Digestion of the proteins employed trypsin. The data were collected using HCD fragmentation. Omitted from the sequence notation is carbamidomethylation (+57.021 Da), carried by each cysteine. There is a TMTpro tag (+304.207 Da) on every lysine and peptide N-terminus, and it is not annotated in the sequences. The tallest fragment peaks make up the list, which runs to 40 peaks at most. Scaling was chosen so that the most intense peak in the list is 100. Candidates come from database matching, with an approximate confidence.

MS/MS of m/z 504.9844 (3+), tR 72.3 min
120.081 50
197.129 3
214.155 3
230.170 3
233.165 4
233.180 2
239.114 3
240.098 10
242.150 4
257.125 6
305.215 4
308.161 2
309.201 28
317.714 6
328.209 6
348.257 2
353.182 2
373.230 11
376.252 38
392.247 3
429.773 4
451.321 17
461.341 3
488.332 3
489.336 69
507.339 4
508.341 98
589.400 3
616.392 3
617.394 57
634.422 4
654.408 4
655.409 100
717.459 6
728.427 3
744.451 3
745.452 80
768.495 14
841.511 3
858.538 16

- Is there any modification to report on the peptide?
  No modification to report.

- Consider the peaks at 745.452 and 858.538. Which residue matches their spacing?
  Measured gap 113.086 versus residue mass 113.084: a match to leucine or isoleucine (L/I).

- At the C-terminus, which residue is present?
  It is lysine (K).

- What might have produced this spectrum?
  1. AIQQLFGK: near certain

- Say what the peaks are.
  y3 655.409, y2 508.341, b4 745.452, b2 489.336, b3 617.394, imm F 120.081, b1 376.252, y1 451.321, b5 858.538, y4 768.495, internal QQ 257.125, a4 717.459, y3++ 328.209, internal IQ 242.150, intact tag 305.215, internal IQ-CO 214.155, b5-NH3 841.511, b4-NH3 728.427, a2 461.341, a3 589.400, a1 348.257

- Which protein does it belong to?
  Vacuolar protein sorting-associated protein 53 homolog (Vps53, Q8CCB4), residues 103 to 110.